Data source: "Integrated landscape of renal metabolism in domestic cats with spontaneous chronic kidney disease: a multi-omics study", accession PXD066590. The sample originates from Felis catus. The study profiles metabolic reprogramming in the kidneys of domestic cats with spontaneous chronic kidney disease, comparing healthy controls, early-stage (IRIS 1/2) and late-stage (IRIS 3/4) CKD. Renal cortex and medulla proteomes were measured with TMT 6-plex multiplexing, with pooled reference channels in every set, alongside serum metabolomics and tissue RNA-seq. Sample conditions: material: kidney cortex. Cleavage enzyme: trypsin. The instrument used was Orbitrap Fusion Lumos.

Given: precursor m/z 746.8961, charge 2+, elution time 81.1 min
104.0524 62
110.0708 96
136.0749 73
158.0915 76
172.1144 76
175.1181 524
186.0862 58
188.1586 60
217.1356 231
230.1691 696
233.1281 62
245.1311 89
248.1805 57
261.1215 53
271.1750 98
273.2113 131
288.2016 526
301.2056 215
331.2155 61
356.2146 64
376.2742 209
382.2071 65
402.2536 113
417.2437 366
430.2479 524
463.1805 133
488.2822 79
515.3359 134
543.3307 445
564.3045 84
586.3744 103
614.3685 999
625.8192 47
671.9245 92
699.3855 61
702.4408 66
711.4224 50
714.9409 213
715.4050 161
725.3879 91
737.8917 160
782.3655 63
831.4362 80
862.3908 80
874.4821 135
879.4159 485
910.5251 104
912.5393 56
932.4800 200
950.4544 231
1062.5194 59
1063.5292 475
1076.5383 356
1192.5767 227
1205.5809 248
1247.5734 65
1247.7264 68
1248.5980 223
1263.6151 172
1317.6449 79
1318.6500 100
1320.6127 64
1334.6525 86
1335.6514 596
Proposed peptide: [TMT6plex]-AQ[Deamidated]LAPYSDELR (confidence 0.99)
Calculated mass: 1491.7772 Da; Precursor error: +0.3 ppm; Share of listed intensity explained: 66%; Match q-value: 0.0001; Source protein: Apolipoprotein A-I (APOA1, A0ABI7YH13); Residues: 234-244; Precursor neutral mass: 1491.778 Da; Residues whose order the peaks leave open: S7-D8
Labelled peaks:
imm(Y) 136.0749
y1-NH3 158.0915
y1 175.1181
whole tag 230.1691
int PY-CO 233.1281
int PY 261.1215
y2-NH3 271.1750
a1 273.2113
y2 288.2016
b1 301.2056
a2 402.2536
y3 417.2437
b2 430.2479
int PYSD 463.1805
a3 515.3359
b3 543.3307
a4 586.3744
b4 614.3685
b5 711.4224
precursor-H2O²⁺ 737.8917
y6 782.3655
y7-NH3 862.3908
b6 874.4821
y7 879.4159
y8 950.4544
y9 1063.5292
b8 1076.5383
y10 1192.5767
b9 1205.5809